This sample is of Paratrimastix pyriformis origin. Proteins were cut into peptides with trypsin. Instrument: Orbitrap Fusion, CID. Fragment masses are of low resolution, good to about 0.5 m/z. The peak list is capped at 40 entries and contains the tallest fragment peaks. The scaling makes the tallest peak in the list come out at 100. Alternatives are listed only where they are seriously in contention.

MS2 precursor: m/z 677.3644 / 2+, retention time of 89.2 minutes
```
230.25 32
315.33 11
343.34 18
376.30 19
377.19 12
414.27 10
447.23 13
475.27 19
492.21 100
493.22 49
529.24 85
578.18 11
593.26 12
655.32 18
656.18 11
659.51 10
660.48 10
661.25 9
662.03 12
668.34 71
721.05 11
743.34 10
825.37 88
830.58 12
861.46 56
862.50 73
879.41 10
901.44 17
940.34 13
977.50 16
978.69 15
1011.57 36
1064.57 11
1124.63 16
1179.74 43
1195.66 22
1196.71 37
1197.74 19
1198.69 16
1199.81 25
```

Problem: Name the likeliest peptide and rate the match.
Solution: [+229.1629]-IADTLSAYDR [confident, 99%]

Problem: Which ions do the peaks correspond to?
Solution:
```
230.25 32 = ?
315.33 11 = a1
343.34 18 = b1
376.30 19 = ?
377.19 12 = ?
414.27 10 = b2
447.23 13 = ?
475.27 19 = ?
492.21 100 = ?
493.22 49 = ?
529.24 85 = b3
578.18 11 = ?
593.26 12 = y5-H2O
655.32 18 = ?
656.18 11 = ?
659.51 10 = ?
660.48 10 = ?
661.25 9 = ?
662.03 12 = ?
668.34 71 = precursor-H2O 2+
721.05 11 = ?
743.34 10 = b5
825.37 88 = y7
830.58 12 = b6
861.46 56 = ?
862.50 73 = ?
879.41 10 = ?
901.44 17 = b7
940.34 13 = y8
977.50 16 = ?
978.69 15 = ?
1011.57 36 = y9
1064.57 11 = b8
1124.63 16 = ?
1179.74 43 = b9
1195.66 22 = ?
1196.71 37 = ?
1197.74 19 = ?
1198.69 16 = ?
1199.81 25 = ?
```

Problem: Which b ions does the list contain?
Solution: b1, b2, b3, b5, b6, b7, b8 and b9.

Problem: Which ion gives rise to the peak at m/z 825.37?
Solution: The peak at m/z 825.37 belongs to y7, i.e. the last 7 residues (TLSAYDR), charge 1+.